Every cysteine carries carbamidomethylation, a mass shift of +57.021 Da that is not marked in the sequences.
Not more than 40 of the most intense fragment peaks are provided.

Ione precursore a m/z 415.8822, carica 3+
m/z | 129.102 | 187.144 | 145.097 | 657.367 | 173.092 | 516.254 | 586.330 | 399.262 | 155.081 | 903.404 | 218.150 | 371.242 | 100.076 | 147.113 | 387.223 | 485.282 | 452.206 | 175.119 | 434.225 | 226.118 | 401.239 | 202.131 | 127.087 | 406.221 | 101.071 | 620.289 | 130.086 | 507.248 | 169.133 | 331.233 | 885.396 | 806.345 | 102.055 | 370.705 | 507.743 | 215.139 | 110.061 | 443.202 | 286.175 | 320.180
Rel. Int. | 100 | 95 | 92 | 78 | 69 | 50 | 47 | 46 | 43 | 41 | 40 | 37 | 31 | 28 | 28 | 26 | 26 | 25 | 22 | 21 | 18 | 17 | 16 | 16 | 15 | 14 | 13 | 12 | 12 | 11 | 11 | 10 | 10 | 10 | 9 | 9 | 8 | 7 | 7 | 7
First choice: TIKPGEGESEAK, 99%
PTMs: none; Monoisotopic mass: 1244.6248 Da; Precursor mass error: -0.1 ppm; Matched intensity: 42%; Measured neutral mass: 1244.625 Da; Stretches of unproven order: T1-I2, G5-E6, G7-E8, S9-E10
Identified fragments:
Imm-E: 102.055
y1-H2O: 129.102
y1-NH3: 130.086
y1: 147.113
a2: 187.144
b2: 215.139
y2: 218.150
y4: 434.225
y9-H2O++: 443.202
y9++: 452.206
y10-H2O++: 507.248
y10-NH3++: 507.743
y10++: 516.254
y6: 620.289
y8: 806.345
y9-H2O: 885.396
y9: 903.404
Likely co-fragmented peptide: ATATNPVR/2 at m/z 415.23, with b2 173.092, y1 175.119, y3 371.242, y4 485.282, y5 586.330, y6 657.367

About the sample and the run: The biological source of the sample is Marchantia polymorpha. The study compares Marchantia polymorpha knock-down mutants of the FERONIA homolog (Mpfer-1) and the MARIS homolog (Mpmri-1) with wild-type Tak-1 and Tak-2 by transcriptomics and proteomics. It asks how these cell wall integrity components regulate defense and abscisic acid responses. Sample details: run type: fraction series; material: thallus with rhizoids; pooled conditions: Tak-1, Tak-2, Mpfer-1, Mpmri-1; extract: strong cation exchange fractionation; fraction: SCX fraction 5. Proteins were proteolysed with trypsin. For these measurements the instrument was Q Exactive Plus and fragmentation was done by HCD.